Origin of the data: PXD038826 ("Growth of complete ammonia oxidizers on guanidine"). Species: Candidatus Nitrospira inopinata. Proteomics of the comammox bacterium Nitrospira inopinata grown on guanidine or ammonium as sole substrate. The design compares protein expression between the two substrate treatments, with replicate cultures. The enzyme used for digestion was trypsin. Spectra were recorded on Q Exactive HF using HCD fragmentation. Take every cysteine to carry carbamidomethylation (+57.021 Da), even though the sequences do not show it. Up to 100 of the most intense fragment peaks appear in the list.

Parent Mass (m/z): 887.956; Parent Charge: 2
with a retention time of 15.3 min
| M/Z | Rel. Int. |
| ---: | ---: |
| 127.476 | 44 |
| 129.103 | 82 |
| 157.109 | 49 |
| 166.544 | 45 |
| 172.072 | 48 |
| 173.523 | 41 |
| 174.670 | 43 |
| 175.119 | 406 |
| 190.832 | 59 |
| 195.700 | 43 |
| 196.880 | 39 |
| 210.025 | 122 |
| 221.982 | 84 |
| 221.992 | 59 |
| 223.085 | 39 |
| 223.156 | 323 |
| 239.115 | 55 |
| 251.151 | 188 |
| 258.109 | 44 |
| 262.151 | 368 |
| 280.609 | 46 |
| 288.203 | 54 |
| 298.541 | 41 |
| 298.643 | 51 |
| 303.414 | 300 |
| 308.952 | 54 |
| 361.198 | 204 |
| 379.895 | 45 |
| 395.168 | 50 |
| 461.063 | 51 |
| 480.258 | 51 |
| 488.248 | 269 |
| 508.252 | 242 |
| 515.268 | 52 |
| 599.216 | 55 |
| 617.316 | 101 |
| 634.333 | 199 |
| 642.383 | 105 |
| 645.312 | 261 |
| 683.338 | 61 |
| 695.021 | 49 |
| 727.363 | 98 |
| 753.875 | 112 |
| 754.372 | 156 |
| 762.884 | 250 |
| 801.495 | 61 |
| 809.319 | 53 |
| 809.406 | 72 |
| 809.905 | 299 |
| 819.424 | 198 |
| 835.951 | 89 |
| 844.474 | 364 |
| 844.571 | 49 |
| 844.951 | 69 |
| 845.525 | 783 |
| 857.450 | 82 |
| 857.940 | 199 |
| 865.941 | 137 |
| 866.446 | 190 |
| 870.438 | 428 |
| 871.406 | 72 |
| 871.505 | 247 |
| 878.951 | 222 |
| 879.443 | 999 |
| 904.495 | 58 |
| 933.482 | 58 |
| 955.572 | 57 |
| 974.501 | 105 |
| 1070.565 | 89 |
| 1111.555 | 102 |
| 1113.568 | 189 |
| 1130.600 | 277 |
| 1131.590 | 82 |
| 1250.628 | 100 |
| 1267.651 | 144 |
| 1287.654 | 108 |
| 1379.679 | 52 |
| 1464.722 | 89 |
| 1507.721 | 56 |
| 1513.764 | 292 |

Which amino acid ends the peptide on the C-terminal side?
Arginine, R.

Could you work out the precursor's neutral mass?
1773.897 Da, found by subtracting 1.00728 from the m/z and multiplying the difference by 2.

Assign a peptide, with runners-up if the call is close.
- HIQEHPEFIRPESR | secure, 99%

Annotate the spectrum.
y1-H2O 157.109 | y1 175.119 | a2 223.156 | b2 251.151 | internal QE 258.109 | y2 262.151 | b3-H2O 361.198 | internal QEH 395.168 | a4 480.258 | y4 488.248 | b4 508.252 | a5 617.316 | y10 2+ 634.333 | b5 645.312 | y12-H2O 2+ 753.875 | y12-NH3 2+ 754.372 | y12 2+ 762.884 | y13 2+ 819.424 | b7 871.406 | precursor-H2O 2+ 878.951 | precursor-NH3 2+ 879.443 | y7 904.495 | y9 1130.600 | y10-NH3 1250.628 | y10 1267.651 | b10 1287.654 | y11-NH3 1379.679 | y12-NH3 1507.721 | b12 1513.764

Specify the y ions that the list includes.
y1, y2, y4, y7, y9, y10, y12 and y13.

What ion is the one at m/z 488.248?
What appears at m/z 488.248 is y4, namely the last 4 residues (PESR), charge 1+.